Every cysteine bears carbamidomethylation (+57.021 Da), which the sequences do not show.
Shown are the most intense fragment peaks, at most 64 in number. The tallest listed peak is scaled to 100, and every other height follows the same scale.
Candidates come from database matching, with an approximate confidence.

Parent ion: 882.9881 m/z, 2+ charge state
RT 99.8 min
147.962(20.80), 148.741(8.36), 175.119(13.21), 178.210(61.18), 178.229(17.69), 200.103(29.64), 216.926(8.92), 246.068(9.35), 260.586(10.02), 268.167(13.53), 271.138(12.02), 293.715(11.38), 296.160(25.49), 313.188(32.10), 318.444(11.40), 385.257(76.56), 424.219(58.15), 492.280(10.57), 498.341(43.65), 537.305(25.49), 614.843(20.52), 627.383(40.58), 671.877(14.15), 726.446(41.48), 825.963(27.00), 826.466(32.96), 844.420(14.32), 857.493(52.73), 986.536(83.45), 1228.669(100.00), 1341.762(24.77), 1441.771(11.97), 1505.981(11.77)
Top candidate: (pyro)-QLAQIK(gg)EMVELPLR
Estimated probability: 0.99
Mods: cyclisation to pyroglutamate on the N-terminus and a diglycine remnant of ubiquitin on K6
Chemical formula: C78H133N21O23S
Calculated monoisotopic mass: 1763.9604 Da
Source protein: Transitional endoplasmic reticulum ATPase (VCP, P55072)
Order taken from the database: Q1-A3, P12-L13
Fragment matches:
147.962(20.80) unknown, 148.741(8.36) unknown, 175.119(13.21) y1, 178.210(61.18) unknown, 178.229(17.69) unknown, 200.103(29.64) int. AQ, 216.926(8.92) unknown, 246.068(9.35) unknown, 260.586(10.02) unknown, 268.167(13.53) a3, 271.138(12.02) unknown, 293.715(11.38) unknown, 296.160(25.49) b3, 313.188(32.10) int. LAQ, 318.444(11.40) unknown, 385.257(76.56) y3, 424.219(58.15) b4, 492.280(10.57) unknown, 498.341(43.65) y4, 537.305(25.49) b5, 614.843(20.52) y9^2, 627.383(40.58) y5, 671.877(14.15) unknown, 726.446(41.48) y6, 825.963(27.00) unknown, 826.466(32.96) unknown, 844.420(14.32) unknown, 857.493(52.73) y7, 986.536(83.45) y8, 1228.669(100.00) y9, 1341.762(24.77) y10, 1441.771(11.97) unknown, 1505.981(11.77) unknown

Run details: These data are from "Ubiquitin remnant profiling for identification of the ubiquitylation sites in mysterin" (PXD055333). Derived from Homo sapiens. Sample conditions: strain: HEK293T; material: cells; genotype: mysterin RING finger and ATPase mutant (H4014N/K2426A/K2775A) overexpression; extract: K-ε-GG ubiquitin remnant peptide enrichment. The digestion used trypsin. Recorded with HCD fragmentation (instrument: Orbitrap Fusion Lumos).